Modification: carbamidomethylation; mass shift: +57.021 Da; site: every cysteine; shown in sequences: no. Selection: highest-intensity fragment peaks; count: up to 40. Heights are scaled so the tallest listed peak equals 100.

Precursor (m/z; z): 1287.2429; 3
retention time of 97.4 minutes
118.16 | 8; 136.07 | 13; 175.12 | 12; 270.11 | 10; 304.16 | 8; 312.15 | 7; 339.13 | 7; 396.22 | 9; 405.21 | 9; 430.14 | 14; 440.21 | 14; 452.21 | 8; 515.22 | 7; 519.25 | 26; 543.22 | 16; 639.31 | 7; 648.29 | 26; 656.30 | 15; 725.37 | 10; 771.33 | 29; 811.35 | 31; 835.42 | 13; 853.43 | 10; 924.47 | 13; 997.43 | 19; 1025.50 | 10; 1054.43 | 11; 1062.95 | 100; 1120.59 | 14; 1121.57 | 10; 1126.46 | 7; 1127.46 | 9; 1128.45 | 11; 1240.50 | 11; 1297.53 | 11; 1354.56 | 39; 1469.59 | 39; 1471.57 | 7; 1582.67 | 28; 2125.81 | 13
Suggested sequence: AGAPVDQTIATLSSYMEPGDCIIDGGNEWYENTER
Match confidence: 0.99
Could also be: nothing close
Intensity explained: 84%
Bond coverage: 19 of 34
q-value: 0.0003
Protein: 6-phosphogluconate dehydrogenase, decarboxylating (Mp_6g16320, A0AAF6BSN3)
Taxon: Marchantia polymorpha
Order not shown by the fragments: A1-V5, D6-Q7, T8-I9, T11-M16, P18-I22
Peak labels: {"136.07": "immonium Y", "175.12": "y1", "270.11": "int(PGD)", "304.16": "y2", "312.15": "int(PVD)", "396.22": "b5", "405.21": "y3", "430.14": "int(PGDC)", "440.21": "int(PVDQ)", "519.25": "y4", "543.22": "int(PGDCI)", "639.31": "b7", "648.29": "y5", "656.30": "int(PGDCII)", "811.35": "y6", "835.42": "b9-H2O", "853.43": "b9", "924.47": "b10", "997.43": "y7", "1054.43": "y18-NH3²⁺", "1062.95": "y18²⁺", "1120.59": "b12-H2O", "1121.57": "b12-NH3", "1126.46": "y8", "1127.46": "y19²⁺", "1240.50": "y9", "1297.53": "y10", "1354.56": "y11", "1469.59": "y12", "1582.67": "y13"}

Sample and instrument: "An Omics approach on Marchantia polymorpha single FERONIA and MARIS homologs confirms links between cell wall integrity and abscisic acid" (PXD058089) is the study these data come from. The sample was prepared from Marchantia polymorpha. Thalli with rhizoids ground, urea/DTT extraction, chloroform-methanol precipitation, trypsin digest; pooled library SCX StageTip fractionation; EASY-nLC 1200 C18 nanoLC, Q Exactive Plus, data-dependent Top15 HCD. Sample details: run type: fraction series; material: thallus with rhizoids; pooled conditions: Tak-1, Tak-2, Mpfer-1, Mpmri-1; extract: strong cation exchange fractionation; fraction: SCX fraction 6. Enzyme: trypsin. Measured on Q Exactive Plus (HCD).